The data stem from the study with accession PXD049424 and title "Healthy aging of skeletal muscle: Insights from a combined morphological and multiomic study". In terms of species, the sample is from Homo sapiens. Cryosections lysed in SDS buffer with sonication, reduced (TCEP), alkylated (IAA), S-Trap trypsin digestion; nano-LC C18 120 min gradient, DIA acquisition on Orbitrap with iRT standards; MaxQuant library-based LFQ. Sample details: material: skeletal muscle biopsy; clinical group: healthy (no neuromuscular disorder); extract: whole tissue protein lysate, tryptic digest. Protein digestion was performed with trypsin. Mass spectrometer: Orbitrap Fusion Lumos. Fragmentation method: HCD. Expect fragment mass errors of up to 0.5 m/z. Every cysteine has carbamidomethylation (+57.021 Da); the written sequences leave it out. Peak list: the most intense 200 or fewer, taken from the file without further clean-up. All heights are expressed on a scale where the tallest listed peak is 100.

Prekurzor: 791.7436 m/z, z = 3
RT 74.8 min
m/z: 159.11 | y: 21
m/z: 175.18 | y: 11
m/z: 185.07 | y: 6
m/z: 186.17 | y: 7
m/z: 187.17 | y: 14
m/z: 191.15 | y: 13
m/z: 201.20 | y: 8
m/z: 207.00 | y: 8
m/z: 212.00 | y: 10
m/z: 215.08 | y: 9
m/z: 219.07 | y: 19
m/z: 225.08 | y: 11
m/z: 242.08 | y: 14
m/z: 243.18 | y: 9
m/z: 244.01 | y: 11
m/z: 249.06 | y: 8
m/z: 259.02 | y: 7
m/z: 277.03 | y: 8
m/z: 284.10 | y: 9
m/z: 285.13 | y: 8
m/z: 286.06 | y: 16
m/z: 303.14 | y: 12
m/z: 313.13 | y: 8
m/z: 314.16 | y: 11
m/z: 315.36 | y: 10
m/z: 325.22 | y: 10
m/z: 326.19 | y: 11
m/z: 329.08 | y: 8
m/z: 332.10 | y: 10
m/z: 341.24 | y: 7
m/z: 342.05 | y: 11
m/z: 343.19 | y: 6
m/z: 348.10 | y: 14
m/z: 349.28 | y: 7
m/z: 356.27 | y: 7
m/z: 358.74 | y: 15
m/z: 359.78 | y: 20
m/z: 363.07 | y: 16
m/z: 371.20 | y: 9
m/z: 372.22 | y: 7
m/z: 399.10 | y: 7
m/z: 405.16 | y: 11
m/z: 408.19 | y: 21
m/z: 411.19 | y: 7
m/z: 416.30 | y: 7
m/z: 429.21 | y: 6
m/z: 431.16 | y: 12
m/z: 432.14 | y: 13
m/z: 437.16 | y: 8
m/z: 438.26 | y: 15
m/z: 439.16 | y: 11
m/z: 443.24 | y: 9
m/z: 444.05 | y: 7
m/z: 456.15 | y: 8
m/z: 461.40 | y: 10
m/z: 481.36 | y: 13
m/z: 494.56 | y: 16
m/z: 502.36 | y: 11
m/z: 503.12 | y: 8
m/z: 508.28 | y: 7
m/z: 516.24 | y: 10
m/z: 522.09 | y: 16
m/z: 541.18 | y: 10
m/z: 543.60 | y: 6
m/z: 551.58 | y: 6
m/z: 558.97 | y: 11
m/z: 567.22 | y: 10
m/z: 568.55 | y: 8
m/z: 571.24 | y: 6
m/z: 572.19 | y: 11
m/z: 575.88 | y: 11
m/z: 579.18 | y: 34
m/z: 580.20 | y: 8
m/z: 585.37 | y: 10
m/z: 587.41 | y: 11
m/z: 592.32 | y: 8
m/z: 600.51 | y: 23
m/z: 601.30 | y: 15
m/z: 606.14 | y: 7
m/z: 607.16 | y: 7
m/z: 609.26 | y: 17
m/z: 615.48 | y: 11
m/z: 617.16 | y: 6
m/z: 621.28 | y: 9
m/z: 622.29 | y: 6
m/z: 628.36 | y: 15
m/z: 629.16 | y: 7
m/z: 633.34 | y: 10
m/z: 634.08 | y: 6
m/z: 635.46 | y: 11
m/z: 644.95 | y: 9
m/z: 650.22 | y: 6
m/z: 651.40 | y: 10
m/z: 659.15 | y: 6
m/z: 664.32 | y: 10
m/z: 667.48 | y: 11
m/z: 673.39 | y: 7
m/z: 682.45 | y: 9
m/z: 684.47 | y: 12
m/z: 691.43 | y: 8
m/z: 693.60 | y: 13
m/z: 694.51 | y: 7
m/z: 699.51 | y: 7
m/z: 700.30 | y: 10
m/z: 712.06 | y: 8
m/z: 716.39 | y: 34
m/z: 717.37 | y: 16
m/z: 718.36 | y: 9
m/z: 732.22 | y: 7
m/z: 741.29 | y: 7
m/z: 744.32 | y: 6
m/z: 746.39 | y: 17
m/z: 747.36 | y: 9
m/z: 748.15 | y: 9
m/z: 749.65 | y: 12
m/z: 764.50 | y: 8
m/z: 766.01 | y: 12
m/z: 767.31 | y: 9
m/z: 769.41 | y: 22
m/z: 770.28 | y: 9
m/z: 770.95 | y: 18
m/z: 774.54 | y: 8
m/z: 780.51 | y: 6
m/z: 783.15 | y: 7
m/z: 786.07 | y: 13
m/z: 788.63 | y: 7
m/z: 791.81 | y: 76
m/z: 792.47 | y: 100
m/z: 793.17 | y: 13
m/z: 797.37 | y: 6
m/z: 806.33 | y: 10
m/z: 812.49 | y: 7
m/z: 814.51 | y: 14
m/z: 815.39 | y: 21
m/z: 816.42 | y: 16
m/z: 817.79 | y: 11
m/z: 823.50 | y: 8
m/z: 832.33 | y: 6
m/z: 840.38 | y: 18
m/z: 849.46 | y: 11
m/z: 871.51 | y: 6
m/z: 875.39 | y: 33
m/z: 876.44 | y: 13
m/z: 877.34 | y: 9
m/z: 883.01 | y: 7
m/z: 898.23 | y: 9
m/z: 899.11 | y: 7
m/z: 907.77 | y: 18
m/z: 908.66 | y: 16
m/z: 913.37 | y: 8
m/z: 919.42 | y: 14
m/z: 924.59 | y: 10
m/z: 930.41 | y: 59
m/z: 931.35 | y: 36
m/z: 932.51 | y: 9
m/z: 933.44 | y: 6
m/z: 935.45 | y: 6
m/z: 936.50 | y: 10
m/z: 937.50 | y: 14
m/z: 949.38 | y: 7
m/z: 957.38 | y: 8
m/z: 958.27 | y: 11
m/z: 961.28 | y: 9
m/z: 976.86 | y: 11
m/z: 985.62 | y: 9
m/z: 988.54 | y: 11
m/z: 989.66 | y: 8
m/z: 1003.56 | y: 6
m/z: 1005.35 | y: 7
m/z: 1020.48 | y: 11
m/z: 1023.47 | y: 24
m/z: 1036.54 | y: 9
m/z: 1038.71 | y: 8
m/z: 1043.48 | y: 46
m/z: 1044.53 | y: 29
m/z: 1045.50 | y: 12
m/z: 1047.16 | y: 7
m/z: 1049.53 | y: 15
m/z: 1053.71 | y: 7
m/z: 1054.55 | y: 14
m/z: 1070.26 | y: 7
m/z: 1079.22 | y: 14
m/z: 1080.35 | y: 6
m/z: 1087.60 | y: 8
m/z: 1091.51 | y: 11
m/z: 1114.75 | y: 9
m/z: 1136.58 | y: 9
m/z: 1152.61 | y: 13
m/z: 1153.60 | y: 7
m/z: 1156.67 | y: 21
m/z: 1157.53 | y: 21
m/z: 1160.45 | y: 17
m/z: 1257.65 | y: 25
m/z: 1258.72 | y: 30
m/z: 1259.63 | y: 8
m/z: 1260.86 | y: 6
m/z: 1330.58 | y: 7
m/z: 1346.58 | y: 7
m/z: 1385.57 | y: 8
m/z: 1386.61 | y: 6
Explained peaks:
930.41 → y7
1043.48 → y8
931.35 → y7 M+1
716.39 → y5
579.18 → y4
875.39 → b7
1044.53 → y8 M+1
1257.65 → y10
600.51 → b10-H2O++
815.39 → y6
408.19 → y6++
1156.67 → y9
609.26 → b10++
746.39 → b6
717.37 → y5 M+1
814.51 → y13++
876.44 → b7 M+1
432.14 → y3
303.14 → y2
558.97 → b9++
405.16 → b3
988.54 → b8
175.18 → y1
633.34 → b5
747.36 → b6 M+1
277.03 → b2
249.06 → a2
580.20 → y4 M+1
989.66 → b8 M+1
1330.58 → b11
259.02 → b2-H2O
Proposed sequence: M[Oxidation]EKDLLELQTLIDVHFEQR, high
Modifications: oxidation on M1
Formula: C104H169N27O34S
Error: +1.8 ppm
Intensity explained: 24%
Protein match: Troponin T, slow skeletal muscle (TNNT1, P13805)
Position in protein: 71-89